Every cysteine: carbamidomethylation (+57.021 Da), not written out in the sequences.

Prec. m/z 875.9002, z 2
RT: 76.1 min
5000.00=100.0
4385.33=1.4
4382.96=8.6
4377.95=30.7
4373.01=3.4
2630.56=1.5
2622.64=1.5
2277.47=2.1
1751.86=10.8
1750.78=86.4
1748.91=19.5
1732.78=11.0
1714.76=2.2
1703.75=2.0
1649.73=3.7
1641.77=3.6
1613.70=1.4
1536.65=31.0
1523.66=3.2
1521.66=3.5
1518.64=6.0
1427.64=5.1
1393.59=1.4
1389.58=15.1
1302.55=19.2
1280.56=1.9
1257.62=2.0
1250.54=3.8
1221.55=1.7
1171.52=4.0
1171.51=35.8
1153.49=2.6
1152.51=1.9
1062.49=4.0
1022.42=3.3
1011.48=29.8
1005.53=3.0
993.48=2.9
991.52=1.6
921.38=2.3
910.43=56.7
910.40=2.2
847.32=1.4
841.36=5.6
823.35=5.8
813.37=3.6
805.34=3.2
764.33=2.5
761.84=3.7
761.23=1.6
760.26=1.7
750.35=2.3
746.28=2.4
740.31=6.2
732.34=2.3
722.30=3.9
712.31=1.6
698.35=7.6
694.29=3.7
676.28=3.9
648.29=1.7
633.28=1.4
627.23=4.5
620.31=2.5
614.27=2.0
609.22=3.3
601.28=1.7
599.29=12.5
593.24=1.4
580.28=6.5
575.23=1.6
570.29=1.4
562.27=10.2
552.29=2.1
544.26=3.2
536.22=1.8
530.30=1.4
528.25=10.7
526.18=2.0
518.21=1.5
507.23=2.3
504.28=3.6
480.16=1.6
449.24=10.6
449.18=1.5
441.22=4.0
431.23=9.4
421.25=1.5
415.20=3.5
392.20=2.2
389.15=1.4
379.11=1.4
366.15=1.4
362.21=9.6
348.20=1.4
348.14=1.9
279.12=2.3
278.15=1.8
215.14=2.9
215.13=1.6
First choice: TLFSMCTPDVASYMK - 0.99
Mods: only the fixed ones
Chemical formula: C76H119N17O24S3
Precursor neutral mass: 1749.786 Da
Order not fixed by the main ion series: P8-D9, M14-K15
Assigned peaks:
mz,ion
278.15,y2 +MK
441.22,y3 +Y
528.25,y4 +S
599.29,y5 +A
698.35,y6 +V
910.43,y8 +PD
1011.48,y9 +T
1171.51,y10 +C
1302.55,y11 +M
1389.58,y12 +S
1536.65,y13 +F
1649.73,y14 +L
215.14,b2 +TL
362.21,b3 +F
449.24,b4 +S
580.28,b5 +M
740.31,b6 +C
841.36,b7 +T
1152.51,b10 +PDV
993.48,y9-H2O
1153.49,y10-H2O
1518.64,y13-H2O
431.23,b4-H2O
562.27,b5-H2O
722.30,b6-H2O
823.35,b7-H2O
421.25,a4
552.29,a5
712.31,a6
813.37,a7
1750.78,precursor
348.14,int. FSM-H2O
366.15,int. FSM
379.11,int. SMC
480.16,int. SMCT
526.18,int. FSMC
633.28,int. PDVASY

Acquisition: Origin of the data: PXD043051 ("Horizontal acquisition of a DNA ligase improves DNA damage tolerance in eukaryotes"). Derived from Adineta vaga. The sample: material: whole animal soluble protein extract. Digest: trypsin. Data acquired on timsTOF Pro.